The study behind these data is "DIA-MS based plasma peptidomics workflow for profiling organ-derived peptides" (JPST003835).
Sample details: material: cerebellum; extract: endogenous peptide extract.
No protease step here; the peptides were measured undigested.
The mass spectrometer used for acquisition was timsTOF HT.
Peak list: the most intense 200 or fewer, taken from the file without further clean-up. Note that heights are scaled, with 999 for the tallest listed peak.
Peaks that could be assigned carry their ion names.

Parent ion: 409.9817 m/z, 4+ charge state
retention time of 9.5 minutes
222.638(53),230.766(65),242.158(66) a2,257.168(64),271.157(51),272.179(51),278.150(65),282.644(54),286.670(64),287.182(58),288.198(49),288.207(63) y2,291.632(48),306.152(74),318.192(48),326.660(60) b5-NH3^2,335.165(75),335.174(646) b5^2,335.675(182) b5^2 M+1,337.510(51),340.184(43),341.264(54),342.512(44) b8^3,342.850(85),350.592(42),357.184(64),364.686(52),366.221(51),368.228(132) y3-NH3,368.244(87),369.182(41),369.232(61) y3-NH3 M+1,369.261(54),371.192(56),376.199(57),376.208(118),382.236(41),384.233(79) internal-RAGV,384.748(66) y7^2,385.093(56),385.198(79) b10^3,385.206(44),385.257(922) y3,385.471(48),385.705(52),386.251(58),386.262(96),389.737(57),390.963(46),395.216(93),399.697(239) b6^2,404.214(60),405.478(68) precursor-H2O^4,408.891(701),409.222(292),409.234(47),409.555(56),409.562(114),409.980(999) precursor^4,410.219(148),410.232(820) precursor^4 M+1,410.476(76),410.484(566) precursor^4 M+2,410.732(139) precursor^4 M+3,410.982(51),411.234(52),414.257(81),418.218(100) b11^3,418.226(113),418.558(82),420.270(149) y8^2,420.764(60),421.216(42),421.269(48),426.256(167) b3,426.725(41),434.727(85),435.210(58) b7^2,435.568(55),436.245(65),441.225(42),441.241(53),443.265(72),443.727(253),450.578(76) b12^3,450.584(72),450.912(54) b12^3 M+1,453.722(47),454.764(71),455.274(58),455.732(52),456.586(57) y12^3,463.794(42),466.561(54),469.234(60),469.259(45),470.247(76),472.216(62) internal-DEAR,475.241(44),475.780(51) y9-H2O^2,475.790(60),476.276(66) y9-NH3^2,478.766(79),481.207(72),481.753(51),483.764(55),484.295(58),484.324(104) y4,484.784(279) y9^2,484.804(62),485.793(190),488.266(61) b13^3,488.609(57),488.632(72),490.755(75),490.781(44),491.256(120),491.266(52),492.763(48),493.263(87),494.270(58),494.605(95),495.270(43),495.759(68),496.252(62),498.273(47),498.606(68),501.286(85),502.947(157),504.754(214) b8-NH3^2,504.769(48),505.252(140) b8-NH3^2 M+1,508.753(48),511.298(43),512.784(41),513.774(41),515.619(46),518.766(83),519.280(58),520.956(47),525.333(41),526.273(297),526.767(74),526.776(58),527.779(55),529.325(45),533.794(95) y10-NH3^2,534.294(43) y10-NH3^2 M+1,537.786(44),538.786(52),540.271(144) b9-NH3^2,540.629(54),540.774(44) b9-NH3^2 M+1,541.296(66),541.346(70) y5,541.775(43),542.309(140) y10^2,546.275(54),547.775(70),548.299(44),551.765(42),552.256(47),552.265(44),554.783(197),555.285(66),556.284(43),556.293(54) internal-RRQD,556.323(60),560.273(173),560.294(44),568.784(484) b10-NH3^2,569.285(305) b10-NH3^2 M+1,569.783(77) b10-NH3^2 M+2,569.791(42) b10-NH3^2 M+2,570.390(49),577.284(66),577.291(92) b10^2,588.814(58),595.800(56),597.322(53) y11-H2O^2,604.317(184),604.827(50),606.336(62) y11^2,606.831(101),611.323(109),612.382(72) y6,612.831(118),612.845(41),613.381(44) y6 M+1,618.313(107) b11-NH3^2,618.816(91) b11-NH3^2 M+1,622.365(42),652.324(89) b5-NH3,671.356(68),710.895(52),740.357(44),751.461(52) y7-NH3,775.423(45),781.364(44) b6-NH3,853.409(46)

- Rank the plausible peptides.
  (ac)-ARRQDEARAGVPLR 99%

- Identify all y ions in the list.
  y2, y3, y4, y5, y6, y7, y8, y9, y10, y11 and y12.

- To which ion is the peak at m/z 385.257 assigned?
  m/z 385.257 is identified as y3, representing the last 3 residues (PLR), charge 1+.